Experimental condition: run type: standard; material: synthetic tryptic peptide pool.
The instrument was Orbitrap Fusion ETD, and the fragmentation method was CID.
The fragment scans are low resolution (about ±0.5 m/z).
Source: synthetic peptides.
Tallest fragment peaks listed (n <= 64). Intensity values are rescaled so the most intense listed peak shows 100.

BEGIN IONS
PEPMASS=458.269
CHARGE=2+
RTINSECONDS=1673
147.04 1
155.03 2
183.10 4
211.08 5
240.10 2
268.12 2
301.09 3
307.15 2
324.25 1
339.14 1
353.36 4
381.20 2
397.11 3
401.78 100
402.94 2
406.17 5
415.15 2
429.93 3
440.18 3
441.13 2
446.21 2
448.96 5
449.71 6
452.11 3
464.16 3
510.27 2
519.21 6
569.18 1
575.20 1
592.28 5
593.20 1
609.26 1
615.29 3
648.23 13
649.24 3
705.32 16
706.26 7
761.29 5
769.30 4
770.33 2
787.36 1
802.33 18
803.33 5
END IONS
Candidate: IPLQYPGK
Match confidence: almost certain
Molecular formula: C44H70N10O11 | Neutral mass: 914.523 Da
Ion assignments:
y1	147.04
a2	183.10
b2	211.08
y3	301.09
b3-NH3	307.15
y7²⁺	401.78
b4	452.11
y4	464.16
y5	592.28
y5 M+1	593.20
b5	615.29
y6	705.32
y6 M+1	706.26
b7	769.30
b7 M+1	770.33
y7	802.33
y7 M+1	803.33